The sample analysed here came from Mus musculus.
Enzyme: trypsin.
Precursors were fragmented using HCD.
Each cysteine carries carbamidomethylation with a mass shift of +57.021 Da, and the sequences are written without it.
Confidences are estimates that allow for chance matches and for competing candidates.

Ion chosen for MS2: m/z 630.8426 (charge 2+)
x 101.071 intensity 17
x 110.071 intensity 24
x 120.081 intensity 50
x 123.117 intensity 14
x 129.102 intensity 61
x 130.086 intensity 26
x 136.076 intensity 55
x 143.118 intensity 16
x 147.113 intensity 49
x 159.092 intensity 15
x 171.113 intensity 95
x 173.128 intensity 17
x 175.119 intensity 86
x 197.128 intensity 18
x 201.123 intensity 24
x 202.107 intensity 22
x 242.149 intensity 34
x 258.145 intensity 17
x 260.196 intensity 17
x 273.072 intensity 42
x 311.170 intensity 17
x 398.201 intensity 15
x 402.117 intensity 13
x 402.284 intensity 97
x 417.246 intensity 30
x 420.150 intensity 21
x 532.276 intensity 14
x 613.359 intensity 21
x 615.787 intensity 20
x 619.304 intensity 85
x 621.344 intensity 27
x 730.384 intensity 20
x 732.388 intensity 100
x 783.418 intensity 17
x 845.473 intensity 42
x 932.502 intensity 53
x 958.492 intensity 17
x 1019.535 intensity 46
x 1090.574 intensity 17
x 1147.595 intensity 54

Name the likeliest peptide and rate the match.
IGASSLLSDIER (prob. 99%)

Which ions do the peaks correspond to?
| m/z | ion |
|---|---|
| 732.388 | y6 |
| 171.113 | b2 |
| 175.119 | y1 |
| 619.304 | y5 |
| 1147.595 | y11 |
| 932.502 | y8 |
| 1019.535 | y9 |
| 845.473 | y7 |
| 242.149 | b3 |
| 417.246 | y3 |
| 201.123 | internal-SL |
| 311.170 | b4-H2O |
| 173.128 | internal-SL-CO |
| 1090.574 | y10 |
| 143.118 | a2 |
| 398.201 | b5-H2O |
| 532.276 | y4 |

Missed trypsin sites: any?
No.

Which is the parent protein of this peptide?
Deoxyribose-phosphate aldolase (Dera, Q91YP3), residues 288 to 299.